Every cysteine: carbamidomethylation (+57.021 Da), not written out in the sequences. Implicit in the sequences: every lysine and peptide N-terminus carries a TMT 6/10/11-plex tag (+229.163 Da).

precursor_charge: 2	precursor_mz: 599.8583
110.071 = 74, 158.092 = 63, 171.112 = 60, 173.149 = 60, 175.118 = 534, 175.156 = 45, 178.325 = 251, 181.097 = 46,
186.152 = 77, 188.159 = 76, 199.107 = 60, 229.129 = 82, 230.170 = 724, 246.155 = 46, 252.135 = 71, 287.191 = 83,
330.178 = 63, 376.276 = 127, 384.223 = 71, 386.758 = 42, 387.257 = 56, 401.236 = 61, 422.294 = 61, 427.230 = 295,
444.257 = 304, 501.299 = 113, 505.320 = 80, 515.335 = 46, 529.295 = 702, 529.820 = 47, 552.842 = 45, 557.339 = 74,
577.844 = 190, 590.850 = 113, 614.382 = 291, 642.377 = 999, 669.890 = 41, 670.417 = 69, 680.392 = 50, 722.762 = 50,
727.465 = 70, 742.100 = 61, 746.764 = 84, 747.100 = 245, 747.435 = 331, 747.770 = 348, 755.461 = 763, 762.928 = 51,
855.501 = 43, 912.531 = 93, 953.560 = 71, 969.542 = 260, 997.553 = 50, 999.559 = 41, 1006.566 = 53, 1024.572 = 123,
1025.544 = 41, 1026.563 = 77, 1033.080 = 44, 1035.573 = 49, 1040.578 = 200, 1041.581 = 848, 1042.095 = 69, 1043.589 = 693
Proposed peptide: GGGQIIPTAR
Confidence: secure
Not ruled out: n/a
PTMs: only the fixed ones; Calculated mass: 1197.7033 Da; Error: -1.0 ppm; Precursor neutral mass: 1197.702 Da; Order not fixed by the main ion series: P7-T8
Explained peaks:
175.118  y1
246.155  y2
444.257  y4
557.339  y5
670.417  y6
855.501  y8
912.531  y9
287.191  b1
401.236  b3
529.295  b4
642.377  b5
755.461  b6
953.560  b8
158.092  y1-NH3
229.129  y2-NH3
330.178  y3-NH3
427.230  y4-NH3
501.299  a4
614.382  a5
727.465  a6
590.850  p-H2O++
171.112  int(PT-CO)
181.097  int(PT-H2O)
199.107  int(PT)
230.170  tag ion

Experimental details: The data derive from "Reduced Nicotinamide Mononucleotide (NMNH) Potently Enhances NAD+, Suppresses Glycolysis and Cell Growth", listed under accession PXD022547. The sample analysed here came from Homo sapiens. The sample: material: cultured cells. Enzyme: trypsin. Acquisition: HCD on Orbitrap Fusion Lumos.